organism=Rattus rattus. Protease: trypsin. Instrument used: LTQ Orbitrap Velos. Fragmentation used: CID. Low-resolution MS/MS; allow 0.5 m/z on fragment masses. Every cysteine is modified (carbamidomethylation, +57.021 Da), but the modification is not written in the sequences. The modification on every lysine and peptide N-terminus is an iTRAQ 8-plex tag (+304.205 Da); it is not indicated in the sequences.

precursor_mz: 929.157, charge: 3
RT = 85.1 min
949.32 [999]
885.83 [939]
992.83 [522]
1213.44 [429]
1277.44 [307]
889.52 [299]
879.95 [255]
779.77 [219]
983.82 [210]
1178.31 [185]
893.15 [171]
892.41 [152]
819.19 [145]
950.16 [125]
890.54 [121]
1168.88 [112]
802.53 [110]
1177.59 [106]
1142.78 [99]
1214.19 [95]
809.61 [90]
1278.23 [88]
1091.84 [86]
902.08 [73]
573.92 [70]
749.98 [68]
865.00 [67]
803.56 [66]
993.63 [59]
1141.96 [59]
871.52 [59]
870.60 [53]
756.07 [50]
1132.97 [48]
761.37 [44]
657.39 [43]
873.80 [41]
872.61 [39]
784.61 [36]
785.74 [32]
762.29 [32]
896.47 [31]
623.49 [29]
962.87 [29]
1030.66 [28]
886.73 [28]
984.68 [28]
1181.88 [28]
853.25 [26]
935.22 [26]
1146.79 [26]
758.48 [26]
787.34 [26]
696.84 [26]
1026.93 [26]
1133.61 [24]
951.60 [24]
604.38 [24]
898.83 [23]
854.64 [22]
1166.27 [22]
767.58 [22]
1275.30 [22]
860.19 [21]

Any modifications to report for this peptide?
Yes - oxidation on M1.

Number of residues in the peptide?
It has 19 residues.

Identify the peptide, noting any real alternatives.
M(ox)KFDVFEDFISPTTAAQTL
Estimated probability: 99%

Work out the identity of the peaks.
949.32 [b10²⁺]; 992.83 [b11²⁺]; 1213.44 [b16²⁺]; 1277.44 [b17²⁺]; 889.52 [y9]; 892.41 [b9²⁺]; 819.19 [b8²⁺]; 890.54 [y9 isotope]; 1168.88 [b15-H2O²⁺]; 802.53 [y8]; 1177.59 [b15²⁺]; 1091.84 [b13²⁺]; 803.56 [y8 isotope]; 1146.79 [b4]; 604.38 [y6]

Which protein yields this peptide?
Importin 7 (Predicted), isoform CRA_c (Ipo7, A6I801, Rattus norvegicus), residues 378 to 396; number of other genes with the same peptide: 1.

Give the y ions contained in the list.
y6, y8 and y9.

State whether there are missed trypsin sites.
Yes; the enzyme missed 1, after K2.